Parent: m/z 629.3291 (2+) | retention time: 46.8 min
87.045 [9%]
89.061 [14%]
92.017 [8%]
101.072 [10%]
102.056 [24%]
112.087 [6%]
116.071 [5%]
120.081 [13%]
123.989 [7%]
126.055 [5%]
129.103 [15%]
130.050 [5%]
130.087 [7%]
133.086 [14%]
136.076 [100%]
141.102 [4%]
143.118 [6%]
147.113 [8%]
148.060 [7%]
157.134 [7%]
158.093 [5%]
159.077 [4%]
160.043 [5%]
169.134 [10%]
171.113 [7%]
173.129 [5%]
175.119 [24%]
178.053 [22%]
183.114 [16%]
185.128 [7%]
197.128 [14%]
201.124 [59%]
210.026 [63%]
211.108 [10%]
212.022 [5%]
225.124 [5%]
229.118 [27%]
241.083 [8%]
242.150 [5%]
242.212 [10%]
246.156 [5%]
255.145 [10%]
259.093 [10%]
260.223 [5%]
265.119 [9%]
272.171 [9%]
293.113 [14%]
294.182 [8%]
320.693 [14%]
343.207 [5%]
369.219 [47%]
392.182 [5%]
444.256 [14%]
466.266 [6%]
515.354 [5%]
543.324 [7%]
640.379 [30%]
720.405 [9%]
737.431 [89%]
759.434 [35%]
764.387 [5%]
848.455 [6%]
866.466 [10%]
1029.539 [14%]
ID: EVYEPPVTAPR
Certainty: 0.99
Close rivals: none found
Elemental formula: C57H88N14O18; Calculated mass: 1256.6401 Da; Precursor error: +2.8 ppm; Matched intensity: 61%; Bonds covered: 9 of 10
Annotation:
87.045 [9%] = unassigned
89.061 [14%] = unassigned
92.017 [8%] = unassigned
101.072 [10%] = unassigned
102.056 [24%] = a1+
112.087 [6%] = immonium R-NH3
116.071 [5%] = unassigned
120.081 [13%] = unassigned
123.989 [7%] = unassigned
126.055 [5%] = unassigned
129.103 [15%] = unassigned
130.050 [5%] = unassigned
130.087 [7%] = unassigned
133.086 [14%] = unassigned
136.076 [100%] = immonium Y
141.102 [4%] = unassigned
143.118 [6%] = unassigned
147.113 [8%] = unassigned
148.060 [7%] = unassigned
157.134 [7%] = unassigned
158.093 [5%] = y1-NH3+
159.077 [4%] = unassigned
160.043 [5%] = unassigned
169.134 [10%] = int. PV-CO
171.113 [7%] = unassigned
173.129 [5%] = unassigned
175.119 [24%] = y1+
178.053 [22%] = unassigned
183.114 [16%] = unassigned
185.128 [7%] = unassigned
197.128 [14%] = int. PV
201.124 [59%] = a2+
210.026 [63%] = unassigned
211.108 [10%] = b2-H2O+
212.022 [5%] = unassigned
225.124 [5%] = unassigned
229.118 [27%] = b2+
241.083 [8%] = unassigned
242.150 [5%] = unassigned
242.212 [10%] = unassigned
246.156 [5%] = unassigned
255.145 [10%] = y2-NH3+
259.093 [10%] = unassigned
260.223 [5%] = unassigned
265.119 [9%] = int. YE-CO
272.171 [9%] = y2+
293.113 [14%] = int. YE
294.182 [8%] = int. PPV
320.693 [14%] = y6++
343.207 [5%] = y3+
369.219 [47%] = y7++
392.182 [5%] = b3+
444.256 [14%] = y4+
466.266 [6%] = int. PPVTA
515.354 [5%] = unassigned
543.324 [7%] = y5+
640.379 [30%] = y6+
720.405 [9%] = y7-NH3+
737.431 [89%] = y7+
759.434 [35%] = unassigned
764.387 [5%] = unassigned
848.455 [6%] = y8-H2O+
866.466 [10%] = y8+
1029.539 [14%] = y9+

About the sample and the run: Sample origin: Mycolicibacterium smegmatis MC2 155. Sample conditions: strain: MC2155; treatment: anti-FLAG co-immunoprecipitation. Proteins were digested with trypsin. Recorded on Q Exactive.